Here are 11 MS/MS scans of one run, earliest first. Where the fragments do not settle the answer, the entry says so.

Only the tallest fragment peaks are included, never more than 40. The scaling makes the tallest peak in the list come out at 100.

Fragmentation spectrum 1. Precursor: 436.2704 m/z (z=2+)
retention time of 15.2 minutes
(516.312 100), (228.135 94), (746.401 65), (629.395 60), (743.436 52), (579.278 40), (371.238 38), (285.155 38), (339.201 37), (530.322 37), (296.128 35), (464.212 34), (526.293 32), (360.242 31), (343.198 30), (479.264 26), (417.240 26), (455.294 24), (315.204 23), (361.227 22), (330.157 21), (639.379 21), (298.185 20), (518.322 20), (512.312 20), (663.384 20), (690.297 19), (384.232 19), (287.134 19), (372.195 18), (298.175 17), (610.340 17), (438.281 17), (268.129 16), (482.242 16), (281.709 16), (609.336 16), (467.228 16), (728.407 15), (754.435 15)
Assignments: 516.312 -> y5 | 629.395 -> y6 | 315.204 -> y6(2+) | 743.436 -> y7 | 512.312 -> b5 | 343.198 -> y3-NH3 | 339.201 -> b3-NH3 | 609.336 -> b6-NH3 | 285.155 -> NIG internal
Peptide call: KNIGVNVK
Confidence: 0.98

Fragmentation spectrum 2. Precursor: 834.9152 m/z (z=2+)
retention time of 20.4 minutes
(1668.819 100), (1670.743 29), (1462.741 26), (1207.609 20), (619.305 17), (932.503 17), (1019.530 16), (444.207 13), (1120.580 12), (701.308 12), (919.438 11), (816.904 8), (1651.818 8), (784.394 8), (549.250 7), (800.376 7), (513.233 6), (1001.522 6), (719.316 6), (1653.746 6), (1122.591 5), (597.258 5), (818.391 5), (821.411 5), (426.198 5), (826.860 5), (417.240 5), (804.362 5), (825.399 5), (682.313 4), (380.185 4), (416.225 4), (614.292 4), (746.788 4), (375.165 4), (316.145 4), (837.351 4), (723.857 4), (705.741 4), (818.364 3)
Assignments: 417.240 -> y4 | 619.305 -> y6 | 932.503 -> y9 | 1019.530 -> y10 | 1120.580 -> y11 | 1207.609 -> y12 | 784.394 -> y16(2+) | 549.250 -> b6 | 1001.522 -> y10-H2O | 444.207 -> b5-H2O | 719.316 -> b8-H2O | 818.391 -> b9-H2O | 919.438 -> b10-H2O | 1668.819 -> precursor
Peptide call: TTASTSTSVTLSDAQAK
Confidence: 0.90

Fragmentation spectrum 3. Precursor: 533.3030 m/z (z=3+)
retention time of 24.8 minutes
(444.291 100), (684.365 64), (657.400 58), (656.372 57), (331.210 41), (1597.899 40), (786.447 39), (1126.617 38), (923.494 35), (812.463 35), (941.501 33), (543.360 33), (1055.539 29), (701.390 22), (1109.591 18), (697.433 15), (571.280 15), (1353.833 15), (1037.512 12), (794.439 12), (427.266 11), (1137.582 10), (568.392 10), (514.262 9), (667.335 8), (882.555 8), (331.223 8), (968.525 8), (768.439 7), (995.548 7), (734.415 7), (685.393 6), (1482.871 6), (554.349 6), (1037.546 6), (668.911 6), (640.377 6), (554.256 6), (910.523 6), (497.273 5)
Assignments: 331.210 -> y3 | 444.291 -> y4 | 543.360 -> y5 | 657.400 -> y6 | 786.447 -> y7 | 1353.833 -> y12 | 1482.871 -> y13 | 514.262 -> b4 | 571.280 -> b5 | 684.365 -> b6 | 812.463 -> b7 | 941.501 -> b8 | 1055.539 -> b9 | 427.266 -> y4-NH3 | 640.377 -> y6-NH3 | 768.439 -> y7-H2O | 668.911 -> y12-NH3(2+) | 554.256 -> b5-NH3 | 667.335 -> b6-NH3 | 794.439 -> b7-H2O | 923.494 -> b8-H2O | 1037.546 -> b9-H2O | 1137.582 -> b10-NH3 | 656.372 -> a6 | 1597.899 -> precursor
Peptide call: DELRGLKENVIVGR
Confidence: 0.99

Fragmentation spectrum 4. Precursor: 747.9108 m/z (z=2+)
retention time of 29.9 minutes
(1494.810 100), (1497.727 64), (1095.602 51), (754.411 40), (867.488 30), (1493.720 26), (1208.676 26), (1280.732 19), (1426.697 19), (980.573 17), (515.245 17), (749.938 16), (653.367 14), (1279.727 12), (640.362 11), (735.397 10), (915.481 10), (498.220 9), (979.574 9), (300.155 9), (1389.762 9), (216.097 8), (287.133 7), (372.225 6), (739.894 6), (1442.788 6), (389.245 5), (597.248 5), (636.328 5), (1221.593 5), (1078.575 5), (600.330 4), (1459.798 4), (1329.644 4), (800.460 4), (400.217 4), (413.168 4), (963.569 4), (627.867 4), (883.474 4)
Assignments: 754.411 -> y6 | 867.488 -> y7 | 980.573 -> y8 | 1095.602 -> y9 | 1208.676 -> y10 | 287.133 -> b3 | 400.217 -> b4 | 515.245 -> b5 | 963.569 -> y8-NH3 | 1078.575 -> y9-NH3 | 498.220 -> b5-NH3 | 1494.810 -> precursor
Peptide call: TQGLDLLVLTYMK
Confidence: 0.60
Lower-ranked matches: TQGDLLLVLTYMK - 0.15
Two adjacent residues could be the other way round.

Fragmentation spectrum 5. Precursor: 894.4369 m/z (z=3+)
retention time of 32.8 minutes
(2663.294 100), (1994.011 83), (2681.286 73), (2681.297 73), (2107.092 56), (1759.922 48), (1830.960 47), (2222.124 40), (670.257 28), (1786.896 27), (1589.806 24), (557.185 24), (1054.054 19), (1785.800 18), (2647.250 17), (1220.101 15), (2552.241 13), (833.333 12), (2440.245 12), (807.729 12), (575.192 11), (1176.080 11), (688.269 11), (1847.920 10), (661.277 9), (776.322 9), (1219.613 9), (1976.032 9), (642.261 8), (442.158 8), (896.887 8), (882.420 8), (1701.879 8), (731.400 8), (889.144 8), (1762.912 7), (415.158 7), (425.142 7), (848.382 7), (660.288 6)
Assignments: 1589.806 -> y14 | 1759.922 -> y16 | 1830.960 -> y17 | 1994.011 -> y18 | 2107.092 -> y19 | 1054.054 -> y19(2+) | 2222.124 -> y20 | 1176.080 -> y21(2+) | 1219.613 -> y22(2+) | 2552.241 -> y23 | 575.192 -> b5 | 688.269 -> b6 | 1976.032 -> y18-H2O | 442.158 -> b4-H2O | 557.185 -> b5-H2O | 670.257 -> b6-H2O | 833.333 -> b7-H2O | 2681.286 -> precursor
Peptide call: ENSEDIYAGIEWKADSADAEKVIK
Confidence: 0.90

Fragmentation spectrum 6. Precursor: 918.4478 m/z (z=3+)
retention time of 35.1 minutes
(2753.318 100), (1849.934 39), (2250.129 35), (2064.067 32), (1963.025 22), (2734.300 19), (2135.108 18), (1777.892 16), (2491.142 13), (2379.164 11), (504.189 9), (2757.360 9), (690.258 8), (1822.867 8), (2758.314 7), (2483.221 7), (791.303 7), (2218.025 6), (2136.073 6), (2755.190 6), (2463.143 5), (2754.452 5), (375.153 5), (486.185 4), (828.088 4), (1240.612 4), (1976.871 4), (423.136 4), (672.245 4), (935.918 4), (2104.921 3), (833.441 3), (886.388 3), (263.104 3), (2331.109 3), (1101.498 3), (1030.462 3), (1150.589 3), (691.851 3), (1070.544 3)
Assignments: 1849.934 -> y19 | 1963.025 -> y20 | 2064.067 -> y21 | 2135.108 -> y22 | 2250.129 -> y23 | 2379.164 -> y24 | 1240.612 -> y25(2+) | 375.153 -> b4 | 504.189 -> b5 | 690.258 -> b7 | 791.303 -> b8 | 486.185 -> b5-H2O | 672.245 -> b7-H2O | 2753.318 -> precursor
Peptide call: SGETEDATIADLAVGTAAGQIKTGSM(ox)SR
Confidence: 0.90

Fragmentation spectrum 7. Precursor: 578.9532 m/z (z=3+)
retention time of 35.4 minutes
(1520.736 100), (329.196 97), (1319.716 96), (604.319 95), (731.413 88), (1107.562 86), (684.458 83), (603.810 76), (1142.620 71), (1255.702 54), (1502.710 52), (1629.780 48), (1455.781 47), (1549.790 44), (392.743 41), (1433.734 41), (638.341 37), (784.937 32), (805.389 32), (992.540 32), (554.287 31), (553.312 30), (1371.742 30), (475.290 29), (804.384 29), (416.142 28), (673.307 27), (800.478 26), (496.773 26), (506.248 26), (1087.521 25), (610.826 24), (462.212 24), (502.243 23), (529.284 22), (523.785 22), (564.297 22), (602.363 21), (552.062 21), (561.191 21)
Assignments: 329.196 -> y3 | 604.319 -> y5 | 992.540 -> y8 | 496.773 -> y8(2+) | 1107.562 -> y9 | 554.287 -> y9(2+) | 603.810 -> y10(2+) | 1319.716 -> y11 | 416.142 -> b4
Peptide call: ADNDLVDM(ox)IKQFGPR
Confidence: 0.90

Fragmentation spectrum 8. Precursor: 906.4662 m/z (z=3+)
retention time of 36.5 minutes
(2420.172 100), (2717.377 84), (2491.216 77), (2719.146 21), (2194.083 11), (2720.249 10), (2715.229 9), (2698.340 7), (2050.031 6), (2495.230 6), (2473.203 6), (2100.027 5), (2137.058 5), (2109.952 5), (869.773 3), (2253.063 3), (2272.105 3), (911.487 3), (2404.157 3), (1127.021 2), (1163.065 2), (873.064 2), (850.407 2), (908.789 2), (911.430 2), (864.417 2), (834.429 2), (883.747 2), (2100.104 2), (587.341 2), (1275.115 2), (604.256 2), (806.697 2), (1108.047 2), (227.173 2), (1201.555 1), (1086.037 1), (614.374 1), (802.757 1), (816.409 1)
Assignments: 2050.031 -> y19 | 2137.058 -> y20 | 2194.083 -> y21 | 2420.172 -> y23 | 2491.216 -> y24 | 227.173 -> b2 | 2473.203 -> y24-H2O | 2717.377 -> precursor
Peptide call: IIAPEGSDNAFQTSNPKIFAGGDIVR
Confidence: 0.60

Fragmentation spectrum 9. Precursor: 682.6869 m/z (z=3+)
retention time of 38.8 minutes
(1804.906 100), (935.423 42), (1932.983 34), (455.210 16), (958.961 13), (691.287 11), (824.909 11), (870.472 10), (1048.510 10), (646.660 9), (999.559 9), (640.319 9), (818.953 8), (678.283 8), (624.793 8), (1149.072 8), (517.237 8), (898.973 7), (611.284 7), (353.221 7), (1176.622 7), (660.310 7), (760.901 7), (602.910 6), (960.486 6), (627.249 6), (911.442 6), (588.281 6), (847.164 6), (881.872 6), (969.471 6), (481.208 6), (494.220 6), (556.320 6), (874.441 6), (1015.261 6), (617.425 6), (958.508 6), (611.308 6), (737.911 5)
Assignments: 935.423 -> y7 | 1048.510 -> y8 | 1176.622 -> y9 | 824.909 -> y13(2+) | 874.441 -> y14(2+) | 1804.906 -> y15 | 1932.983 -> y16 | 870.472 -> b8 | 556.320 -> b10(2+) | 611.308 -> b6-NH3
Peptide call: IQGVETELKIPFNDEWK
Confidence: 0.90

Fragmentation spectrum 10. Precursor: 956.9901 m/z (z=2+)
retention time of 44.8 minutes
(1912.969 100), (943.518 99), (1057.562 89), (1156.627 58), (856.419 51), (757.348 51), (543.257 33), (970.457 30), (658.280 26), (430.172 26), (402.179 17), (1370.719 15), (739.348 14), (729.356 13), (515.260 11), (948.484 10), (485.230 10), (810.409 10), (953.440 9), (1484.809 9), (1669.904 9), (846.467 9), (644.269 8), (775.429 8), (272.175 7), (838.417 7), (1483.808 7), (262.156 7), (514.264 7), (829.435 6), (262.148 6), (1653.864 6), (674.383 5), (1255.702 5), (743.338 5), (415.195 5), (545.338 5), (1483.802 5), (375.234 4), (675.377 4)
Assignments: 262.148 -> y2 | 375.234 -> y3 | 545.338 -> y5 | 674.383 -> y6 | 775.429 -> y7 | 846.467 -> y8 | 943.518 -> y9 | 1057.562 -> y10 | 1156.627 -> y11 | 1255.702 -> y12 | 1370.719 -> y13 | 1483.808 -> y14 | 1669.904 -> y15 | 430.172 -> b4 | 543.257 -> b5 | 658.280 -> b6 | 757.348 -> b7 | 856.419 -> b8 | 970.457 -> b9 | 829.435 -> y8-NH3 | 739.348 -> b7-H2O | 838.417 -> b8-H2O | 953.440 -> b9-NH3 | 402.179 -> a4 | 515.260 -> a5 | 729.356 -> a7 | 948.484 -> precursor-NH3(2+) | 1912.969 -> precursor | 415.195 -> WID internal | 514.264 -> WIDV internal | 1484.809 -> y14 13C
Peptide call: GDAWIDVVNPATEAVISR
Confidence: 0.99

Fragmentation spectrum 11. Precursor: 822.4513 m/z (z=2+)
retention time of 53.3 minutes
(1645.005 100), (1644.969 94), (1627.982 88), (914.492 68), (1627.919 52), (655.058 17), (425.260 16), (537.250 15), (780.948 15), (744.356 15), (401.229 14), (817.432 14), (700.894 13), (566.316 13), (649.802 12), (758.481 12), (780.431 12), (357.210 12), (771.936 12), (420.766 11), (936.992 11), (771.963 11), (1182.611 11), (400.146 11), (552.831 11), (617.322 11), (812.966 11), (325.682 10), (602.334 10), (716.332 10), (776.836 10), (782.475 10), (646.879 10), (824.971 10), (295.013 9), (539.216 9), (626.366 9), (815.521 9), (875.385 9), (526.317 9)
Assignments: 817.432 -> y7 | 914.492 -> y8 | 617.322 -> b5
Peptide call: FINELLPVIDSLDR
Confidence: 0.60

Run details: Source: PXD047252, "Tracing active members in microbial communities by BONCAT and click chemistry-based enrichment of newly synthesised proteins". Organisms in this study: Saccharomyces cerevisiae and Escherichia coli str. K-12 substr. W3110. Experimental condition: extract: newly synthesised protein eluate (amino acid-blocked streptavidin beads). The proteins had been digested by trypsin. Note that the instrument was Bruker Daltonics timsTOF series.